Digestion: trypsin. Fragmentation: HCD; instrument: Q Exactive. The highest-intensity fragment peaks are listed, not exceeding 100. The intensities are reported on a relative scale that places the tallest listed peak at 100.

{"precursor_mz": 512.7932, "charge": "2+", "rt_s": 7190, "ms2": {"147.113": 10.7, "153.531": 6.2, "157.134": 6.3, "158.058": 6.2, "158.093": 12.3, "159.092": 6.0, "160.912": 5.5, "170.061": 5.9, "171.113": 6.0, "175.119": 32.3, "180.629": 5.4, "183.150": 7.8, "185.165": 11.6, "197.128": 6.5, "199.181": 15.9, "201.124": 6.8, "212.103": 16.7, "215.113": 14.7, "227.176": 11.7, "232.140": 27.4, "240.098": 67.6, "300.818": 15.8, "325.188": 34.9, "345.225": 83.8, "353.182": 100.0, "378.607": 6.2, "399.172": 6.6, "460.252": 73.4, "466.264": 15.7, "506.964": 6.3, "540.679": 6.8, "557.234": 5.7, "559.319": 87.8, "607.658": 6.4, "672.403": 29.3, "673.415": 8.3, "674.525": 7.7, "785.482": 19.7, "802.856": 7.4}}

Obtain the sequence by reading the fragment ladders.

The precursor m/z of 512.7932 at charge 2+ translates to a neutral mass of 1023.572 Da.

y series | from C-terminus | start H2O + H+ (19.018):
y1 175.119: +156.101 = R
y2 232.140: +57.021 = G
y3 345.225: +113.085 = L/I
y4 460.252: +115.027 = D
y5 559.319: +99.067 = V
y6 672.403: +113.084 = L/I
y7 785.482: +113.079 = L/I
Step from the final y ion to the whole peptide (MH+): 239.10 = a gap of unknown composition

b ladder from the N-terminus, baseline proton = 1.007:
b(n) 240.098: +239.091 = a gap of unknown composition
b(n) 353.182: +113.084 = L/I
b(n) 466.264: +113.082 = L/I

That gives [gap 239.091]LLVDLGR; these steps do not settle the rest. Any L could be I.

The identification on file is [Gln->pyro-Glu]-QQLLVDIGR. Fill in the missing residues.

239.091 = [Gln->pyro-Glu]-QQ (calculated 239.091)
Calculated mass 1023.571 Da; observed 1023.572 Da.

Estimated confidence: 99%
Assigned peaks: 158.093: y1-NH3; 171.113: internal-IG; 175.119: y1; 199.181: internal-LL-CO; 212.103: a2; 215.113: y2-NH3; 227.176: internal-LL; 232.140: y2; 240.098: b2; 325.188: a3; 345.225: y3; 353.182: b3; 460.252: y4; 466.264: b4; 559.319: y5; 672.403: y6; 785.482: y7